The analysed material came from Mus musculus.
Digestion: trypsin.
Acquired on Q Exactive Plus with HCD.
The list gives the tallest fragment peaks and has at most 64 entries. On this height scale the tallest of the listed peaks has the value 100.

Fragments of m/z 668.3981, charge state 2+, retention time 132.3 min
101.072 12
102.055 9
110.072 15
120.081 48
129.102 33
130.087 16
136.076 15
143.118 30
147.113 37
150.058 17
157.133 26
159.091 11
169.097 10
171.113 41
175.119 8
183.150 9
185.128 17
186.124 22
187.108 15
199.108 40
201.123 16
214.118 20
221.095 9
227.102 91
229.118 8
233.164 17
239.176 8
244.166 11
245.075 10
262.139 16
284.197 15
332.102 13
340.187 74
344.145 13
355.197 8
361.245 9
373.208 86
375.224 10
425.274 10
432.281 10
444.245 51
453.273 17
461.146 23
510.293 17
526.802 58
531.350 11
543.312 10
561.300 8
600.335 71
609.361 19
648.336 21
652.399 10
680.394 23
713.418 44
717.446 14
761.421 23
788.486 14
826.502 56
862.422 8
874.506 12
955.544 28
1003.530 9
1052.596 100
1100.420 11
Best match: GLIPQ[+0.9840]LIGVAPEK [70%]; alternatively GLLPQ[+0.9840]LLGVAPEK [30%]
Peak identities (top candidate): 147.113 = y1 +K; 373.208 = y3 +PE; 444.245 = y4 +A; 543.312 = y5 +V; 600.335 = y6 +G; 713.418 = y7 +I; 826.502 = y8 +L; 955.544 = y9 +Q[+0.9840]; 1052.596 = y10 +P; 526.802 = y10++; 171.113 = b2 +GL; 284.197 = b3 +I; 510.293 = b5 +PQ[+0.9840]; 129.102 = y1-H2O; 130.087 = y1-NH3; 355.197 = y3-H2O; 143.118 = a2; 169.097 = internal-AP; 199.108 = internal-PQ[+0.9840]-CO; 227.102 = internal-PQ[+0.9840]; 340.187 = internal-IPQ[+0.9840]; 453.273 = internal-LIPQ[+0.9840]; 609.361 = internal-PQ[+0.9840]LIGV; 102.055 = E immonium